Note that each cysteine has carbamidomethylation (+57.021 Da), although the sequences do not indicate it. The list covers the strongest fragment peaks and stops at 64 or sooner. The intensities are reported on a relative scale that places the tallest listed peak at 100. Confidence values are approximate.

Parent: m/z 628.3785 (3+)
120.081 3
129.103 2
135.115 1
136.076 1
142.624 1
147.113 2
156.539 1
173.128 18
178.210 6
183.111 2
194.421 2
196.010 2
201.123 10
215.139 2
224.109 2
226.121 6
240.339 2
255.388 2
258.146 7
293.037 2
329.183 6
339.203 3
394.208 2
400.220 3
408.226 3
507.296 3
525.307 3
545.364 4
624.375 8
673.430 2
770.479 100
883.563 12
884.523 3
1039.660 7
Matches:
#1 TVGVITATTGVLPQLSVVK (prob. 99%)
Mods: none
Calculated monoisotopic mass: 1882.1139 Da
Mass error: -0.1 ppm
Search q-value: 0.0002
Fragment matches: 129.103 y1-H2O, 147.113 y1, 173.128 y3 2+, 183.111 b2-H2O, 201.123 b2, 215.139 internal IT, 226.121 internal PQ, 258.146 b3, 329.183 internal QLS, 339.203 b4-H2O, 525.307 internal PQLSV, 545.364 y5, 624.375 b7-H2O, 673.430 y6, 770.479 y7, 883.563 y8, 1039.660 y10

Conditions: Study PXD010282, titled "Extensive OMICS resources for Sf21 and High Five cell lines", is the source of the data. Species in the dataset: Spodoptera frugiperda and Trichoplusia ni. Sample conditions: strain: High Five; material: cells; extract: tryptic peptides, high pH reversed-phase prefractionated; method: MaxQuant Andromeda peak list, HCD FTMS. The digesting enzyme was trypsin. Fragment peaks have been charge-reduced to 1+ wherever their charge could be determined.